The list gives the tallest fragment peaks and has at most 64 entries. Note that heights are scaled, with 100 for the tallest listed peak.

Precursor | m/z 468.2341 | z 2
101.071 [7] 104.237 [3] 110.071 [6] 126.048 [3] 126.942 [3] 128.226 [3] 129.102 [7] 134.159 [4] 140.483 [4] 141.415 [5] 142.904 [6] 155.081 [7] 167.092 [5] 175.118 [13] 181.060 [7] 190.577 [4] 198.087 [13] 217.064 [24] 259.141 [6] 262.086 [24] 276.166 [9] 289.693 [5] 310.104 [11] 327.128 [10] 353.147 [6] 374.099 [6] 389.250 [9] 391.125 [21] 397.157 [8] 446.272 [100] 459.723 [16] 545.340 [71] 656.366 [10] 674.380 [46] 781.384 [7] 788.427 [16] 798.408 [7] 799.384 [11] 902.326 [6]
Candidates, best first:
#1 M[+15.9949]NEVGLTR (confident, 99%)
Elemental formula: C37H66N12O14S; Monoisotopic mass: 934.4542 Da; Precursor error: -0.6 ppm; Explained intensity: 70%; Bond coverage: 7 of 7; Measured neutral mass: 934.454 Da
Matched peaks:
101.071 [7](n/a) 104.237 [3](n/a) 110.071 [6](n/a) 126.048 [3](n/a) 126.942 [3](n/a) 128.226 [3](n/a) 129.102 [7](n/a) 134.159 [4](n/a) 140.483 [4](n/a) 141.415 [5](n/a) 142.904 [6](n/a) 155.081 [7](n/a) 167.092 [5](n/a) 175.118 [13](y1) 181.060 [7](n/a) 190.577 [4](n/a) 198.087 [13](b2-CH4SO) 217.064 [24](n/a) 259.141 [6](y2-NH3) 262.086 [24](b2) 276.166 [9](y2) 289.693 [5](n/a) 310.104 [11](n/a) 327.128 [10](b3-CH4SO) 353.147 [6](n/a) 374.099 [6](b3-NH3) 389.250 [9](y3) 391.125 [21](b3) 397.157 [8](n/a) 446.272 [100](y4) 459.723 [16](p-NH3²⁺) 545.340 [71](y5) 656.366 [10](y6-H2O) 674.380 [46](y6) 781.384 [7](n/a) 788.427 [16](y7) 798.408 [7](n/a) 799.384 [11](n/a) 902.326 [6](n/a)

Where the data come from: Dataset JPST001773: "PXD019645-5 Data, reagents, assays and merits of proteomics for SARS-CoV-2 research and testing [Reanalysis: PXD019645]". Proteins were cut into peptides with trypsin. Spectrometer: Orbitrap Fusion Lumos.